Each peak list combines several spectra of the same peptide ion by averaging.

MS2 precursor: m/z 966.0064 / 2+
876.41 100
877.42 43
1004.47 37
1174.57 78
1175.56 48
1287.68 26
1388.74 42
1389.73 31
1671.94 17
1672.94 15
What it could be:
  VC[Carbamidomethyl]PSVTLGLQPGEAFTVR	good
Mods: carbamidomethylation on C2; Molecular formula: C85H139N23O26S; Explained intensity: 100%
Peak labels:
876.41	y8
877.42	y8 isotope
1004.47	y9
1174.57	y11
1175.56	y11 isotope
1287.68	y12
1388.74	y13
1389.73	y13 isotope
1671.94	y16
1672.94	y16 isotope

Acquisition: Sample: Zea mays. Fragmentation used: HCD. Fragments were measured at unit resolution, so match them within 0.5 m/z.